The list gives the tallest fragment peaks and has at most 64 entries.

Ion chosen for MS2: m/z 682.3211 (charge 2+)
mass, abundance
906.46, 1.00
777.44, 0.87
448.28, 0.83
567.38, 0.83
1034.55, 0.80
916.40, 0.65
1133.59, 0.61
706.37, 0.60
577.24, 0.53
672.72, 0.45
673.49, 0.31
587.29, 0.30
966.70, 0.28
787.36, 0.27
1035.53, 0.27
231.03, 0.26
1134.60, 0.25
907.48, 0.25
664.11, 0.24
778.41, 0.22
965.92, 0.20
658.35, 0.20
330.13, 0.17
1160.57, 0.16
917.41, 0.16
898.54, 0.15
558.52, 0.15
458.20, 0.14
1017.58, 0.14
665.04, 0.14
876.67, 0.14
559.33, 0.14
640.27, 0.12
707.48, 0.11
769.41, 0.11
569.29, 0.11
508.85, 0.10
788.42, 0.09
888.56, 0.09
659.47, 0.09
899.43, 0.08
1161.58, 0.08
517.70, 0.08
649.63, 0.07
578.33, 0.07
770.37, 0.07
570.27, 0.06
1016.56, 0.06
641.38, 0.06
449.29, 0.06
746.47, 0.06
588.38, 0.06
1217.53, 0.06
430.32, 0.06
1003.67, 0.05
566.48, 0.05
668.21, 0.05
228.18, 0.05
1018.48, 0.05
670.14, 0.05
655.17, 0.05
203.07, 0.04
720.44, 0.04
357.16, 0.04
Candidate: TEVQEAEEPFGK
Assignment confidence: confident
Mods: none; Calculated mass: 1362.6303 Da; Precursor mass error: -2.0 ppm; Share of listed intensity explained: 77%
What each peak is:
- 203.07: a2+
- 231.03: b2+
- 330.13: b3+
- 448.28: y4+
- 449.29: y4+ isotope
- 458.20: b4+
- 508.85: y9-H2O++
- 517.70: y9++
- 558.52: y10-H2O++
- 567.38: y10++
- 569.29: b5-H2O+
- 577.24: y5+
- 578.33: y5+ isotope
- 587.29: b5+
- 588.38: b5+ isotope
- 640.27: b6-H2O+
- 658.35: b6+
- 659.47: b6+ isotope
- 706.37: y6+
- 707.48: y6+ isotope
- 769.41: b7-H2O+
- 777.44: y7+
- 778.41: y7+ isotope
- 787.36: b7+
- 788.42: b7+ isotope
- 906.46: y8+
- 907.48: y8+ isotope
- 916.40: b8+
- 917.41: b8+ isotope
- 1016.56: y9-H2O+
- 1034.55: y9+
- 1035.53: y9+ isotope
- 1133.59: y10+
- 1134.60: y10+ isotope
- 1160.57: b10+
- 1161.58: b10+ isotope
- 1217.53: b11+

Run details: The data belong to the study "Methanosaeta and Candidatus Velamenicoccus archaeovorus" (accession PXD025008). Sample conditions: run type: fraction series; organism: Methanosaeta and Candidatus Velamenicoccus archaeovorus (enrichment culture); material: cells; medium: methanogenic medium with limonene as carbon source; extract: 10 000 S pellet (10kS cells); fraction: gel slice 01. Proteins were cut into peptides with trypsin. The peptide ions were fragmented by CID; the mass spectrometer was LTQ Orbitrap Velos. MS2 resolution: low (0.5 m/z tolerance).